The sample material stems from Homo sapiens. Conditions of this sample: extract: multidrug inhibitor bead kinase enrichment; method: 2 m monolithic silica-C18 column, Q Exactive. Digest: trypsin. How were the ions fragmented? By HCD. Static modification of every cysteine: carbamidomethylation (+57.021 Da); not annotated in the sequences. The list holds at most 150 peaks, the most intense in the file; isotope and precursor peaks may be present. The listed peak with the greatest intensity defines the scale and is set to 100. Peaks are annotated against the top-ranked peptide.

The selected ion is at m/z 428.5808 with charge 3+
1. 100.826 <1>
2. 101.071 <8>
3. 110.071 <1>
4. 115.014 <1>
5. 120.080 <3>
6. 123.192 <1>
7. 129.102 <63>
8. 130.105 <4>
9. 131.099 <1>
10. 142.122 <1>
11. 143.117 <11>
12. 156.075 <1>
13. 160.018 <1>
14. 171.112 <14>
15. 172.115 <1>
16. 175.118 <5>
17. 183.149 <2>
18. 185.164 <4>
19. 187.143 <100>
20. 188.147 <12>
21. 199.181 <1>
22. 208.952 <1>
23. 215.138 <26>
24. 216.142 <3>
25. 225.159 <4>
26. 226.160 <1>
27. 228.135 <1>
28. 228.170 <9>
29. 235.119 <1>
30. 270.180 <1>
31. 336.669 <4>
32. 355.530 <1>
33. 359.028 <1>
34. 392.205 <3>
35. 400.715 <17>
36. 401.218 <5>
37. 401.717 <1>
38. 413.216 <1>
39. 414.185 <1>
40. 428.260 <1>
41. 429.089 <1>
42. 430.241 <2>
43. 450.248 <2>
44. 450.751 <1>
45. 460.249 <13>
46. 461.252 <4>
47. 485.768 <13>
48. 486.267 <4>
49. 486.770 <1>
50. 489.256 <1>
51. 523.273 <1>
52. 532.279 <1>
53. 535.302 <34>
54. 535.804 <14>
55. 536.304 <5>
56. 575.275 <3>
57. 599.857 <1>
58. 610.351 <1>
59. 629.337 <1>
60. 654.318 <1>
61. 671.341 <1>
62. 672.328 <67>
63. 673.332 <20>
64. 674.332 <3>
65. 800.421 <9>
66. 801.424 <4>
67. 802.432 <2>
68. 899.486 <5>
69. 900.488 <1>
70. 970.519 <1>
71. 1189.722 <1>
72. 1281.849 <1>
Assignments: 175.118 = y1 +R; 460.249 = y4 +GVQ(+0.98); 575.275 = y5 +D; 672.328 = y6 +P; 336.669 = y6^2; 800.421 = y7 +K; 400.715 = y7^2; 899.486 = y8 +V; 450.248 = y8^2; 970.519 = y9 +A; 485.768 = y9^2; 535.302 = y10^2 +V; 215.138 = b2 +TL; 654.318 = y6-H2O; 392.205 = y7-NH3^2; 187.143 = a2; 143.117 = int VA-CO; 171.112 = int VA; 228.170 = int VK; 270.180 = int VAV; 172.115 = int VA M+1; 188.147 = a2 M+1; 216.142 = b2 M+1; 401.218 = y7^2 M+1; 401.717 = y7^2 M+2; 450.751 = y8^2 M+1; 461.252 = y4 M+1; 486.267 = y9^2 M+1; 486.770 = y9^2 M+2; 535.804 = y10^2 M+1; 536.304 = y10^2 M+2; 673.332 = y6 M+1; 674.332 = y6 M+2; 801.424 = y7 M+1; 802.432 = y7 M+2; 900.488 = y8 M+1
Suggested sequence: TLVAVKPDGVQ(+0.98)R
Reliability: almost certain
Modifications: deamidation on Q11
Bonds covered: 8 of 11
Taxon: Homo sapiens